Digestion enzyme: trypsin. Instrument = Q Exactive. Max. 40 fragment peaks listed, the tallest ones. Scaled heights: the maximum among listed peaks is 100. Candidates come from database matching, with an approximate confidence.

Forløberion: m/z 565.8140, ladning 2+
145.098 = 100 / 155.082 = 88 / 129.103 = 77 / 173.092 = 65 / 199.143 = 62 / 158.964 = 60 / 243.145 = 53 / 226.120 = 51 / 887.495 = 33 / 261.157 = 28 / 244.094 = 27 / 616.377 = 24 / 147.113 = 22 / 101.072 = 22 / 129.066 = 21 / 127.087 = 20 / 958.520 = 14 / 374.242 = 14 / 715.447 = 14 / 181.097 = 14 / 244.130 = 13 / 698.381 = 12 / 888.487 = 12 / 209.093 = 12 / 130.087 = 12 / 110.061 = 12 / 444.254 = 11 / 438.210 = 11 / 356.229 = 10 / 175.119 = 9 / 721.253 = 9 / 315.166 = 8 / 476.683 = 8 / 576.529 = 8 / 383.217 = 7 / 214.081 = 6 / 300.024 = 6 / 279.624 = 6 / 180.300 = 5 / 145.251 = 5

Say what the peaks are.
ion	m/z
int AG-CO	101.07
int AG	129.07
y1-H2O	129.10
y1-NH3	130.09
a2	145.10
y1	147.11
b2-H2O	155.08
b2	173.09
b3-H2O	226.12
y2-H2O	243.15
int AGD	244.09
b3	244.13
y2	261.16
y3-H2O	356.23
y3	374.24
y8²⁺	444.25
y5	616.38
y6	715.45
y8	887.50
y9	958.52

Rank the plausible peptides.
ATAGDVNKLNK
Chance of being right: 99%

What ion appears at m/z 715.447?
m/z 715.447 is assigned as y6, that is, the last 6 residues (VNKLNK), charge 1+.

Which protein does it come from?
Manganese transporter (troA, A0A0B7GTA8, Treponema phagedenis), residues 72 to 82.

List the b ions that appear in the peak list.
b2 and b3.

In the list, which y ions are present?
y1, y2, y3, y5, y6, y8 and y9.